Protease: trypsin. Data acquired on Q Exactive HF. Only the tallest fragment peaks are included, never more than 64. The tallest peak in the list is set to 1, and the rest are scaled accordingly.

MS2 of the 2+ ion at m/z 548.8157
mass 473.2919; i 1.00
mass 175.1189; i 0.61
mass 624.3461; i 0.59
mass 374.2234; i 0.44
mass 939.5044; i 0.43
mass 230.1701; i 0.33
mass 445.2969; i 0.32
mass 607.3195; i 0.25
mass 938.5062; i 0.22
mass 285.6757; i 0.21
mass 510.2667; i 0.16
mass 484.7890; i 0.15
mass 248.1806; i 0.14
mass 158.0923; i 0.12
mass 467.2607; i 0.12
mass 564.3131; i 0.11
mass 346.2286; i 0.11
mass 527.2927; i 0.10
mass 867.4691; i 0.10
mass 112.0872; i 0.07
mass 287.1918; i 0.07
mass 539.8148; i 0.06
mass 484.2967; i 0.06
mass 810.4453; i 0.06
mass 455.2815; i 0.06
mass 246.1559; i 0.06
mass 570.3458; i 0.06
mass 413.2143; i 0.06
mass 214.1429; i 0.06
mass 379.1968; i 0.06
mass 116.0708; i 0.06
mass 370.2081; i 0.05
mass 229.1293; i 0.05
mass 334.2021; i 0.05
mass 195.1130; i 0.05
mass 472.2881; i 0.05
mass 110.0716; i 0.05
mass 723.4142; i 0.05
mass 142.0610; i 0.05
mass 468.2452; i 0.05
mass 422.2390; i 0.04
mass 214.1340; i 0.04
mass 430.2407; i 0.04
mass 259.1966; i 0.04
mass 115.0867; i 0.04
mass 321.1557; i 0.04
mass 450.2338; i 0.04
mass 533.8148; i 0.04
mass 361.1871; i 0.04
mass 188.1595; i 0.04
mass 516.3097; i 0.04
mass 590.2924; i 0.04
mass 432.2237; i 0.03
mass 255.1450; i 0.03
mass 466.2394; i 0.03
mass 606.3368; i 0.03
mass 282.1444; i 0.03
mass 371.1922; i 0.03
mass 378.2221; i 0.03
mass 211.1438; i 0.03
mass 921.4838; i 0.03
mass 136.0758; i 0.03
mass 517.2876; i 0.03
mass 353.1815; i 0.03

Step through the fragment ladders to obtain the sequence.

Precursor (2+) at m/z 548.8157: neutral mass 1095.617 Da.

The y-ion series, read from the C-terminus, with a start of 19.018 (water plus a proton):
y1 175.1189: +156.1011 = R
y2 246.1559: +71.0370 = A
y4 430.2407: +184.0848 = perhaps P + S (order unknown)
y5 527.2927: +97.0520 = P
y6 624.3461: +97.0534 = P
y7 723.4142: +99.0681 = V
y8 810.4453: +87.0311 = S
Taking the last y ion from MH+ leaves 286.18 = G with the terminal +229.16

Starting from a proton (1.007), the b series reads from the N-terminus:
b1 287.1918: +286.1845 = G with the terminal +229.16
b2 374.2234: +87.0316 = S
b3 473.2919: +99.0685 = V
b4 570.3458: +97.0539 = P

Partial sequence: [TMT6plex]-GSVPP[gap 184.0848]AR.

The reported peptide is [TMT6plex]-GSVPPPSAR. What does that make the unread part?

- PS: calculated 184.085, observed 184.0848
The peptide's calculated mass is 1095.624 Da.

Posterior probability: 0.99
Assigned peaks:
ion	m/z
imm R-NH3	112.0872
y1-NH3	158.0923
y1	175.1189
internal-PP	195.1130
y2-NH3	229.1293
whole tag	230.1701
y2	246.1559
y5-H2O^2+	255.1450
a1	259.1966
internal-PPS	282.1444
b1	287.1918
a2	346.2286
internal-PPSA	353.1815
b2	374.2234
internal-PPPS	379.1968
y4-NH3	413.2143
y4	430.2407
a3	445.2969
internal-PPPSA	450.2338
b3-H2O	455.2815
b3	473.2919
y5-NH3	510.2667
y5	527.2927
p-H2O^2+	539.8148
b4	570.3458
y6-H2O	606.3368
y6-NH3	607.3195
y6	624.3461
y7	723.4142
y8	810.4453